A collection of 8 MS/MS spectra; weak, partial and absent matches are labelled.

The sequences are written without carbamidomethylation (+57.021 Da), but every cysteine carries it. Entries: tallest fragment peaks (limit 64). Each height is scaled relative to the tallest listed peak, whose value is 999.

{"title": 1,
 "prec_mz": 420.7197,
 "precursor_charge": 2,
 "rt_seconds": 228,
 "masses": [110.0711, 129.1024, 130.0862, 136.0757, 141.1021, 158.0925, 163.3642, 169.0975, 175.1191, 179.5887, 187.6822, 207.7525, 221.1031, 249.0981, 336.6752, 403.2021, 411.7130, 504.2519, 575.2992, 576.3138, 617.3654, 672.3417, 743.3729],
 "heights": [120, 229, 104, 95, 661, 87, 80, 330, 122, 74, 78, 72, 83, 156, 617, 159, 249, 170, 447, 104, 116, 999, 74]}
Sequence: PAPANTNR
Confidence in the match: near certain
Molecular formula: C34H57N13O12; Intensity explained: 63%; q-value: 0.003; From protein: Regulator of nonsense transcripts 2 (UPF2, Q9HAU5); Location: 1239-1246
Matched peaks:
141.1021,a2
158.0925,y1-NH3
169.0975,b2
175.1191,y1
336.6752,y6²⁺
411.7130,precursor-H2O²⁺
504.2519,y4
672.3417,y6
743.3729,y7

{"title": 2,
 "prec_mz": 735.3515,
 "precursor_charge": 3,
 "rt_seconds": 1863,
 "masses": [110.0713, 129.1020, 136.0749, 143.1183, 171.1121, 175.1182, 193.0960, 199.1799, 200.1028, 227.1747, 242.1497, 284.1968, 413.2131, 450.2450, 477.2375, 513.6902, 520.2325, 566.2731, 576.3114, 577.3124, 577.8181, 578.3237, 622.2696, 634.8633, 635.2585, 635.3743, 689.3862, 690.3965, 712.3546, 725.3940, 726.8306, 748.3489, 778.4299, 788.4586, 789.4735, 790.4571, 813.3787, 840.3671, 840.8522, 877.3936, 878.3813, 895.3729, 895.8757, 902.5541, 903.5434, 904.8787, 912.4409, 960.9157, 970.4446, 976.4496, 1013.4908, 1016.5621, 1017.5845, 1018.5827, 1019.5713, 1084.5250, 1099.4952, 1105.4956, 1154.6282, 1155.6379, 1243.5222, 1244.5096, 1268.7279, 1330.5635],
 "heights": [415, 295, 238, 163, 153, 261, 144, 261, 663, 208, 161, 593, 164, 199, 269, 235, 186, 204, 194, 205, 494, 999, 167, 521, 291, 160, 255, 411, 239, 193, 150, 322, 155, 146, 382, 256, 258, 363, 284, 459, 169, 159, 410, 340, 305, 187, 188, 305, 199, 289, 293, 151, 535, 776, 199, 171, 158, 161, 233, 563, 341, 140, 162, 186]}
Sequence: GLILQGYESGSEEEGEIHEK
Confidence in the match: very likely
Molecular formula: C94H146N24O37; Intensity explained: 25%; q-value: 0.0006; From protein: Serine/threonine-protein kinase PRP4 homolog (PRP4K, Q13523); Location: 134-153
Matched peaks:
110.0713,imm. H
129.1020,y1-H2O
136.0749,imm. Y
143.1183,a2
171.1121,b2
284.1968,b3
413.2131,y3
622.2696,y11²⁺
712.3546,y6
840.3671,y15²⁺
895.3729,y16-H2O²⁺
895.8757,y16-NH3²⁺
960.9157,y17²⁺
970.4446,y8
1099.4952,y9
1243.5222,y11
1330.5635,y12

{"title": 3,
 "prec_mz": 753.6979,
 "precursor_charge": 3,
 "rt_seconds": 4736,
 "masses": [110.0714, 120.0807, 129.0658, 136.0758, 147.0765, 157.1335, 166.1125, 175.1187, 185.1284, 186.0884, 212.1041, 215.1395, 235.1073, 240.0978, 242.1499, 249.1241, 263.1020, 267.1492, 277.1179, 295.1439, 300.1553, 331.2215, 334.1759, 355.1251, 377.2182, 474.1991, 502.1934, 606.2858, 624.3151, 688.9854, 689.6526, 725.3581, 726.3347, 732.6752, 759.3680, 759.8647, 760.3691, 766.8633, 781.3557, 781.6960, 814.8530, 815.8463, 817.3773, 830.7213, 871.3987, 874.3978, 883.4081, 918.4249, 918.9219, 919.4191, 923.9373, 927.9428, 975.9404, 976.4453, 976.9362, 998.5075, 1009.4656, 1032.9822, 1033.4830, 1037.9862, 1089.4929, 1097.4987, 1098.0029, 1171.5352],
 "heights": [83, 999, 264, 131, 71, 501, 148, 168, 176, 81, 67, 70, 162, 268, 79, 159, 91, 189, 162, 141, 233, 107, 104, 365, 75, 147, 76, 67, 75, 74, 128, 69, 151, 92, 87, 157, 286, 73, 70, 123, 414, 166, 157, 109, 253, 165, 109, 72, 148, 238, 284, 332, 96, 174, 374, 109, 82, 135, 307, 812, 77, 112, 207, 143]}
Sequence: not identified

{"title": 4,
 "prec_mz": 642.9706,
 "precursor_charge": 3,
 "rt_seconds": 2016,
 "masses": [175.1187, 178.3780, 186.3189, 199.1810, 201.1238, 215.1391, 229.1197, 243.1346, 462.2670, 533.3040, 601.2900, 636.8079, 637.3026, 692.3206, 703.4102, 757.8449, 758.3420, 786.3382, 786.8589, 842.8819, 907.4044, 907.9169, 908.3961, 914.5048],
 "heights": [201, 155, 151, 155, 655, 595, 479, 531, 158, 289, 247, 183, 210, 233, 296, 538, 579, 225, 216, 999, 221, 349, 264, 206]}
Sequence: LEGLGSSEADQDGLASTVR and a sodium ion in place of a proton (+21.982 Da), position not fixed by the fragments
Confidence in the match: toss-up
Matched peaks:
175.1187,y1
201.1238,int(TV)
215.1391,a2
243.1346,b2
462.2670,y4
533.3040,y5
637.3026,precursor-NH3³⁺
703.4102,y7
757.8449,y15²⁺
758.3420,y15²⁺ 13C
842.8819,y17²⁺
907.4044,y18²⁺

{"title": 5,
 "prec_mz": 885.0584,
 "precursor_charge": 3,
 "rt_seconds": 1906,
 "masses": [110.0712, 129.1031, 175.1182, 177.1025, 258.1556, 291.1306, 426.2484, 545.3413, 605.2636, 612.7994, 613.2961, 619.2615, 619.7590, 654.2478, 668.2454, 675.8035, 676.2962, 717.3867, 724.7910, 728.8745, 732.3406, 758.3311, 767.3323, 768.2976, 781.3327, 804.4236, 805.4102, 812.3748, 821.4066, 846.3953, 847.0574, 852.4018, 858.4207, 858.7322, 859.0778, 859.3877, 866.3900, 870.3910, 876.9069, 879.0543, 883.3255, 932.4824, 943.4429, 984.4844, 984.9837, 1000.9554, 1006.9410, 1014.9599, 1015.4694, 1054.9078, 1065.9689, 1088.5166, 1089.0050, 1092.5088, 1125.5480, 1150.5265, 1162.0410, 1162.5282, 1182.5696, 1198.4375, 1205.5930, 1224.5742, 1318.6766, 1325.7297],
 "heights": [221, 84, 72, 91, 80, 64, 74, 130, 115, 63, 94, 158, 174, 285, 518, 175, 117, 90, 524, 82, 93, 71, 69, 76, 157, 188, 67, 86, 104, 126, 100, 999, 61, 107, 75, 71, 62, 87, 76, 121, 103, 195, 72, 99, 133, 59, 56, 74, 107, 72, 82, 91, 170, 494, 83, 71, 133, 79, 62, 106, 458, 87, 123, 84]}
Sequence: TRS[Phospho]VEDDEEGHLICQSGDVLSAR
Confidence in the match: very likely
Molecular formula: C103H170N33O45PS; Intensity explained: 63%; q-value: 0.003; From protein: Dual specificity protein kinase CLK1 (CLK1, P49759); Location: 138-160
Matched peaks:
110.0712,imm. H
175.1182,y1
258.1556,b2
426.2484,b4-H3PO4
545.3413,y5
619.2615,b11-H3PO4²⁺
619.7590,b11-H3PO4²⁺ 13C
668.2454,b11²⁺
675.8035,b12-H3PO4²⁺
717.3867,y7
724.7910,b12²⁺
732.3406,b13-H3PO4²⁺
768.2976,b6
781.3327,b13²⁺
804.4236,y8
821.4066,y15²⁺
852.4018,precursor-H3PO4³⁺
876.9069,y16-H2O²⁺
879.0543,precursor-H2O³⁺
883.3255,b7
932.4824,y9
943.4429,y17²⁺
1000.9554,y18²⁺
1054.9078,b18²⁺
1092.5088,y10
1198.4375,b10
1205.5930,y11
1318.6766,y12

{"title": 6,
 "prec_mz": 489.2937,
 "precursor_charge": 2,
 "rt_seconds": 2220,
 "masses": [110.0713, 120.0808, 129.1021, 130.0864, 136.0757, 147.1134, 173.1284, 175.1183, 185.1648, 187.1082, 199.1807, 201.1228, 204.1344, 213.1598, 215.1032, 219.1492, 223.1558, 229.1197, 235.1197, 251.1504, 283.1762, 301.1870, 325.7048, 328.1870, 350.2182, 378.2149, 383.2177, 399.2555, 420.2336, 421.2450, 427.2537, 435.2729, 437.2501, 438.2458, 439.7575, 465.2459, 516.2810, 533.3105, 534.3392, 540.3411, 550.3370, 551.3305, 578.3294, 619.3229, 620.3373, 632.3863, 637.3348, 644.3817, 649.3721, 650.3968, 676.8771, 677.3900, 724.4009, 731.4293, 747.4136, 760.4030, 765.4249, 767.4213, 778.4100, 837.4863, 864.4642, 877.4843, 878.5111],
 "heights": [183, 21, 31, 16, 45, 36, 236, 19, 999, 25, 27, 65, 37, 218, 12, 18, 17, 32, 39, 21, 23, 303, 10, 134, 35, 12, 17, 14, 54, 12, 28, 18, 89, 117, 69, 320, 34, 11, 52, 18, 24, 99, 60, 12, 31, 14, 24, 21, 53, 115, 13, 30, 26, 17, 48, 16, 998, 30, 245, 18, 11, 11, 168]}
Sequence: VIDVLHPGK
Confidence in the match: near certain
Molecular formula: C45H76N12O12; Intensity explained: 78%; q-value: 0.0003; From protein: Small ribosomal subunit protein eS24 (RPS24, P62847); Location: 24-32
Matched peaks:
110.0713,imm. H
129.1021,y1-H2O
130.0864,y1-NH3
147.1134,y1
185.1648,a2
187.1082,y2-NH3
201.1228,int(ID-CO)
204.1344,y2
213.1598,b2
215.1032,int(DV)
223.1558,int(LH-CO)
229.1197,int(ID)
235.1197,int(HP)
251.1504,int(LH)
283.1762,y3-H2O
301.1870,y3
325.7048,y6²⁺
328.1870,b3
350.2182,int(VLH)
383.2177,y7²⁺
420.2336,y4-H2O
427.2537,b4
438.2458,y4
439.7575,y8²⁺
465.2459,int(DVLH)
540.3411,b5
551.3305,y5
650.3968,y6
677.3900,b6
747.4136,y7-H2O
765.4249,y7
878.5111,y8

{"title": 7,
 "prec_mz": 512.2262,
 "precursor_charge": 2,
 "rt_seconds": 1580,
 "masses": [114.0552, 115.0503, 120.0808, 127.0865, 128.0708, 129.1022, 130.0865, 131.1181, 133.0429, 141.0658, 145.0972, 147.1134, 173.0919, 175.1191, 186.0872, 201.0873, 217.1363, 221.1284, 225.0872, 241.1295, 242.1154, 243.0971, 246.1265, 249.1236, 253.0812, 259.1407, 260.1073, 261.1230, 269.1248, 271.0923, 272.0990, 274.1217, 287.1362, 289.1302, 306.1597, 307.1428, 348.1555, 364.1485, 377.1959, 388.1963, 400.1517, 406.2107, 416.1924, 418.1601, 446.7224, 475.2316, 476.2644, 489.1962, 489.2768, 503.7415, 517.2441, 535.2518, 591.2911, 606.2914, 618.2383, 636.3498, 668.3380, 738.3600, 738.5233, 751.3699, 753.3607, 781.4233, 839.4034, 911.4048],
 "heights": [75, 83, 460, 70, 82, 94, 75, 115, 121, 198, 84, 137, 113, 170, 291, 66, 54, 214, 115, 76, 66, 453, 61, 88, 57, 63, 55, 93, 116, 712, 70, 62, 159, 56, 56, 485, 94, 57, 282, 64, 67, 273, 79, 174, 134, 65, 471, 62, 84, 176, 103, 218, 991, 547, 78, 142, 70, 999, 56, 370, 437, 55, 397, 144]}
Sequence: [Delta:H(2)C(2)]-EDFAEVCK
Confidence in the match: very likely
Intensity explained: 40%; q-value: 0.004; From protein: Multiple myeloma tumor-associated protein 2 (MMTAG2, Q9BU76); Location: 97-104
Matched peaks:
120.0808,imm. F
128.0708,a1
129.1022,y1-H2O
130.0865,y1-NH3
133.0429,imm. C(cam)
147.1134,y1
243.0971,a2
253.0812,b2-H2O
271.0923,b2
289.1302,y2-H2O
307.1428,y2
348.1555,int(FAE)
400.1517,b3-H2O
406.2107,y3
418.1601,b3
489.1962,b4
517.2441,y4-H2O
535.2518,y4
606.2914,y5
618.2383,b5
753.3607,y6

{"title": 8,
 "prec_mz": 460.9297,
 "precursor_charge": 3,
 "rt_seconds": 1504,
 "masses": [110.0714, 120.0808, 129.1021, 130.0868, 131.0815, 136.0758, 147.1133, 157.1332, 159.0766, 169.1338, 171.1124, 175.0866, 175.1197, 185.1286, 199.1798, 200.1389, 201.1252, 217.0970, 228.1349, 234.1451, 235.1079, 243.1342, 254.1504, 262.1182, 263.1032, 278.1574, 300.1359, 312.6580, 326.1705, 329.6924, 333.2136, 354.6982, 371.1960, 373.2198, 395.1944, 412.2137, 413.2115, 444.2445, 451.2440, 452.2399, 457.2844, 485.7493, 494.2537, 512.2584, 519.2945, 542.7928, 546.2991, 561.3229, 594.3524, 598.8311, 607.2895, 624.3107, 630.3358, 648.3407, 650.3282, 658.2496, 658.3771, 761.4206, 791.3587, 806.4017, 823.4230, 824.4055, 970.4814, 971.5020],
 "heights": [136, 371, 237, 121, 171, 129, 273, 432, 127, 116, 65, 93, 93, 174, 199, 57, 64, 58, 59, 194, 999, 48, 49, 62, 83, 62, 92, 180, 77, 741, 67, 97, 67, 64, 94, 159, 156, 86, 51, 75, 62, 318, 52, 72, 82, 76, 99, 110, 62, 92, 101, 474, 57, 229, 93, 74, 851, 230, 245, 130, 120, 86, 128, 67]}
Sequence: AILIFN[Deamidated]NHGKPR
Confidence in the match: very likely
Next best: AILIFNN[Deamidated]HGKPR [long shot]
The site of the modification is ambiguous.
Molecular formula: C63H101N19O16; Intensity explained: 24%; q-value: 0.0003; From protein: AP-3 complex subunit sigma-1 (AP3S1, Q92572); Location: 4-15
Matched peaks, assuming the first:
110.0714,imm. H
120.0808,imm. F
157.1332,a2
175.1197,y1
185.1286,b2
354.6982,y6²⁺
412.2137,y7²⁺
457.2844,y4
485.7493,y8²⁺
546.2991,b10-H2O²⁺
594.3524,y5
598.8311,y10²⁺
806.4017,y7-NH3
823.4230,y7
970.4814,y8

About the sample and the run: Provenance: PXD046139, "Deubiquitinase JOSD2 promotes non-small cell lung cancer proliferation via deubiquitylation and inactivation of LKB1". Taxon: Homo sapiens. Sample details: material: cell lysate affinity pull-down. Digest: trypsin. Spectra were recorded on Q Exactive Plus using HCD fragmentation.